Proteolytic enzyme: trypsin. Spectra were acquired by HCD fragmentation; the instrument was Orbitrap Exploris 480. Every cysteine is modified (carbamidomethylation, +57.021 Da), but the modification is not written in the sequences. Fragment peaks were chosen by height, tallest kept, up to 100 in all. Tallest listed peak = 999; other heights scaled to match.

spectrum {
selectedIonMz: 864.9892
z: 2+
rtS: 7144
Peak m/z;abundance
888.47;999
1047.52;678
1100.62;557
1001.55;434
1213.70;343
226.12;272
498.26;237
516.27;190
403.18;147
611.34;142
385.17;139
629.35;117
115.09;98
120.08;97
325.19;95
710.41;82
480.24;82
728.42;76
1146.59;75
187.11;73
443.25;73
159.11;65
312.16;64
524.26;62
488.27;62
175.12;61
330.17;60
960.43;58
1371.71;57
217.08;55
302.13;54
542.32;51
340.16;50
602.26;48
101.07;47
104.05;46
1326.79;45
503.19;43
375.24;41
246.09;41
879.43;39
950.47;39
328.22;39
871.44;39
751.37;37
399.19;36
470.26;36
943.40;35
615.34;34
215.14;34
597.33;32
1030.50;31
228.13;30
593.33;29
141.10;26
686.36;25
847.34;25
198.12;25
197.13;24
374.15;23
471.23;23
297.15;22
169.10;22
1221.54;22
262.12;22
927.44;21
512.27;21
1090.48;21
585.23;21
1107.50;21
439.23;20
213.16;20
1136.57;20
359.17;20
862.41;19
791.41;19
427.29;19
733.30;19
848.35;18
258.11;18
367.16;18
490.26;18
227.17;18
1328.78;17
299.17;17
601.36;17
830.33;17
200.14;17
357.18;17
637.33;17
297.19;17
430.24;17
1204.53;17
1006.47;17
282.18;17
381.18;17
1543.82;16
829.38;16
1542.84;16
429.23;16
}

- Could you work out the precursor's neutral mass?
  Evaluating 2 × (m/z − 1.00728) gives 1727.964 Da.

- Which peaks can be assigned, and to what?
  888.47 = y7 | 1100.62 = y9 | 1001.55 = y8 | 1213.70 = y10 | 498.26 = b5-18 | 516.27 = b5 | 403.18 = b4 | 611.34 = b6-18 | 385.17 = b4-18 | 629.35 = b6 | 120.08 = imm F | 325.19 = int(IPN) | 710.41 = b7-18 | 728.42 = b7 | 187.11 = b2 | 443.25 = int(DTLI) | 159.11 = a2 | 312.16 = int(DTL-18) | 488.27 = a5 | 175.12 = y1 | 330.17 = int(DTL) | 217.08 = int(DT) | 302.13 = b3 | 340.16 = int(PNQ) | 101.07 = imm Q | 1326.79 = y11 | 328.22 = int(TLI) | 871.44 = y7-17 | 215.14 = int(TL) | 228.13 = int(NL) | 197.13 = int(TL-18) | 169.10 = b2-18 | 213.16 = int(IV) | 791.41 = y6 | 427.29 = int(TLIV) | 227.17 = int(LI) | 601.36 = a6 | 200.14 = int(NL-28) | 429.23 = int(VDTL)

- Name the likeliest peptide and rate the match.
  SVDTLIVIPNQNLFR
Conf.: confident, 99%
Probably co-isolated: MNQEVMNLFNPQVPAQNFDSIR (3+, m/z 864.75): 246.09 = b2 | 374.15 = b3 | 490.26 = y4 | 503.19 = b4 | 602.26 = b5 | 637.33 = y5 | 733.30 = b6 | 751.37 = y6 | 879.43 = y7 | 950.47 = y8 | 960.43 = b8 | 1047.52 = y9 | 1107.50 = b9 | 1146.59 = y10 | 1221.54 = b10